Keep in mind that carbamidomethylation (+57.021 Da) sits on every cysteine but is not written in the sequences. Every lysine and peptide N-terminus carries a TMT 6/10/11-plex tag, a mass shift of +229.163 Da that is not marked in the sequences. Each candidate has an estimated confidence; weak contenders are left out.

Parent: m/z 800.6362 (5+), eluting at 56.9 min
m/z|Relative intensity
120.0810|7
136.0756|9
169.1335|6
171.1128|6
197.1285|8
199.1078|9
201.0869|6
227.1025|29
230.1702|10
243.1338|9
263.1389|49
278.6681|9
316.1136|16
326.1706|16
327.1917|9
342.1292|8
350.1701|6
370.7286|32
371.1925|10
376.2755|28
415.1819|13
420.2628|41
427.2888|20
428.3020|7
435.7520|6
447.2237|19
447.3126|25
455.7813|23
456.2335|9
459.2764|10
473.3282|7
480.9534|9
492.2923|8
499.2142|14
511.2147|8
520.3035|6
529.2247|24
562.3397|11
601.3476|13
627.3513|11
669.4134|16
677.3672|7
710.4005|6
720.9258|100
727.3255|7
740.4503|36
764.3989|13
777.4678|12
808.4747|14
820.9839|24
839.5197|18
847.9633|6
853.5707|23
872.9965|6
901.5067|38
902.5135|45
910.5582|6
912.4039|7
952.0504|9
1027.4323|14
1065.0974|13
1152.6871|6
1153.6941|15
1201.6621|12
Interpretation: ASAPIAVAEDVLEQASTDSIGEGKPVLQSDDAK [high]
PTMs: only the fixed ones
Formula: C164[13C]12H291N40[15N]3O61
Calculated mass: 3998.1304 Da
Precursor mass error: +3.5 ppm
Intensity explained: 30%
Backbone bonds with an ion: 14 of 32
Residues whose order the peaks leave open: A1-A3, P4-I5, E9-I20, G23-K24, P25-Q28
Matched peaks:
376.2755  y1 +K
447.3126  y2 +A
562.3397  y3 +D
677.3672  y4 +D
764.3989  y5 +S
1201.6621  y9
808.4747  y11++ +GK
872.9965  y12++ +E
901.5067  y13++ +G
459.2764  b3 +ASA
669.4134  b5 +PI
740.4503  b6 +A
839.5197  b7 +V
910.5582  b8 +A
316.1136  int. AED
371.1925  int. LEQ
415.1819  int. VAED
601.3476  int. GEGK
230.1702  intact tag

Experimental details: The sample under study is from Oceanidesulfovibrio marinus. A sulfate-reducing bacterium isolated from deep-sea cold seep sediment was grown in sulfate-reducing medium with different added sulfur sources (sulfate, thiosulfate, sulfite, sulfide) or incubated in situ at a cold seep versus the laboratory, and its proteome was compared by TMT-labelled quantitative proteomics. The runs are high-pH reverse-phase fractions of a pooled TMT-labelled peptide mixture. Protease used: trypsin. Spectra were recorded on Q Exactive Plus using HCD fragmentation.